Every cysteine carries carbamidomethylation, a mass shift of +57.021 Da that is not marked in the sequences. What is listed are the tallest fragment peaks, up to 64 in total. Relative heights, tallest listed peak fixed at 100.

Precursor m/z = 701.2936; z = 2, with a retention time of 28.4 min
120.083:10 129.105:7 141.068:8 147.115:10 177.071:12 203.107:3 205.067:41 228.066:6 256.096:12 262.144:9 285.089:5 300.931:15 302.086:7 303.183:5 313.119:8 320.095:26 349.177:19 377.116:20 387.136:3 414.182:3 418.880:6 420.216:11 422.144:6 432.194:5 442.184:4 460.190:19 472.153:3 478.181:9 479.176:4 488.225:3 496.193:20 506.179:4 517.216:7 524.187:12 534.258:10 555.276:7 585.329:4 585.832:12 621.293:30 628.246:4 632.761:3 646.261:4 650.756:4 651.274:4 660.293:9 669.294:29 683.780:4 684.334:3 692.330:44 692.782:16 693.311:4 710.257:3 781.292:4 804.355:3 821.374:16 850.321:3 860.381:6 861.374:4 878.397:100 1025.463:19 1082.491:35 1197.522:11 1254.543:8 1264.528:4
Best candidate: M(+15.99)GDGFGEASNASDK
Certainty: secure
Precursor error: +15.1 ppm
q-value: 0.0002
Source protein: DUF3533 domain-containing protein (CNY62_10270, A0A291C051)
Taxon: Brochothrix thermosphacta
Neutral mass: 1400.573 Da
Order not shown by the fragments: none
Fragment annotation:
120.083 10 imm(F)
129.105 7 y1-18
141.068 8 b2-64
147.115 10 y1
177.071 12 a2
203.107 3 ?
205.067 41 b2
228.066 6 ?
256.096 12 b3-64
262.144 9 y2
285.089 5 ?
300.931 15 ?
302.086 7 b3-18
303.183 5 ?
313.119 8 b4-64
320.095 26 b3
349.177 19 y3
377.116 20 b4
387.136 3 ?
414.182 3 ?
418.880 6 ?
420.216 11 y4
422.144 6 ?
432.194 5 ?
442.184 4 ?
460.190 19 b5-64
472.153 3 ?
478.181 9 ?
479.176 4 ?
488.225 3 ?
496.193 20 a5
506.179 4 b5-18
517.216 7 ?
524.187 12 b5
534.258 10 y5
555.276 7 ?
585.329 4 ?
585.832 12 ?
621.293 30 y6
628.246 4 ?
632.761 3 ?
646.261 4 ?
650.756 4 ?
651.274 4 ?
660.293 9 ?
669.294 29 precursor-64(2+)
683.780 4 ?
684.334 3 ?
692.330 44 y7
692.782 16 precursor-17(2+)
693.311 4 ?
710.257 3 b7
781.292 4 b8
804.355 3 y8-17
821.374 16 y8
850.321 3 b9-18
860.381 6 y9-18
861.374 4 y9-17
878.397 100 y9
1025.463 19 y10
1082.491 35 y11
1197.522 11 y12
1254.543 8 y13
1264.528 4 ?

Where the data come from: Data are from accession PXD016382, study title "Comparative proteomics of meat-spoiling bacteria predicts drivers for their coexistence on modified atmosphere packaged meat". Recorded for this sample: material: bacterial cells; medium: meat simulation medium; time: exponential growth phase. The peptides come from proteins digested with trypsin. Instrument and fragmentation method: Q Exactive HF-X, HCD.